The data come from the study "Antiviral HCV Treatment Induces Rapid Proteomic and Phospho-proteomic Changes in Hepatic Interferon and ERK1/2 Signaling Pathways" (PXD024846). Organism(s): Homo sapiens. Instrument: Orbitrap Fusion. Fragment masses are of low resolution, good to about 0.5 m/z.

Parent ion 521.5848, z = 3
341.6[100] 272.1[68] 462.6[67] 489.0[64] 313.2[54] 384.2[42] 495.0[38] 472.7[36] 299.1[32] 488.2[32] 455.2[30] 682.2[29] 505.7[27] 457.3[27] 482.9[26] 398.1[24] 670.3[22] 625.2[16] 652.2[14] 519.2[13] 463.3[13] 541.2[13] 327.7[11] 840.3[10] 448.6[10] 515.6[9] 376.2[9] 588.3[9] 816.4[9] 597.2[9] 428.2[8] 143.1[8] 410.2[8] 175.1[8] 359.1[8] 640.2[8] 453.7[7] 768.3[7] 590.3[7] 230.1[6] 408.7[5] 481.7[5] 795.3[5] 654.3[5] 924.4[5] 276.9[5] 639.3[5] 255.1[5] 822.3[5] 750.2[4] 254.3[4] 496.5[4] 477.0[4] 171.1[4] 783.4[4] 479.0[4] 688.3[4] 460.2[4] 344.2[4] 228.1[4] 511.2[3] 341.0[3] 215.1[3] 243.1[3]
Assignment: [TMT6plex]-EEHGIELSS[Phospho]PR, high; [TMT6plex]-EEHGIELS[Phospho]SPR, very low
Modified residues: a TMT 6/10/11-plex tag on the N-terminus and phosphorylation on S9
Chemical formula: C60[13C]4H105N17[15N]O25P
Theoretical neutral mass: 1561.7340 Da
Precursor mass error: -0.9 ppm
Backbone bonds with an ion: 9 of 10
Organism: Homo sapiens
Neutral mass: 1561.733 Da
Order not fixed by the main ion series: S8-S9
Assignments, assuming the first: y3-98^2 at 171.1 | y1 at 175.1 | y2-17 at 255.1 | y2 at 272.1 | b3^2 at 313.2 | y3-98 at 341.0 | b4^2 at 341.6 | b1 at 359.1 | b5^2 at 398.1 | y4-98 at 428.2 | a2 at 460.2 | b6^2 at 462.6 | b2 at 488.2 | precursor-98^3 at 489.0 | precursor-18^3 at 515.6 | b7^2 at 519.2 | y5-98 at 541.2 | a3 or b9-98^2 at 597.2 | b3 at 625.2 | y5 at 639.3 | y6-98 at 670.3 | b4 at 682.2 | y6 at 768.3 | y7-98 at 783.4 | b5 at 795.3 | y8-98 at 840.3 | b6 at 924.4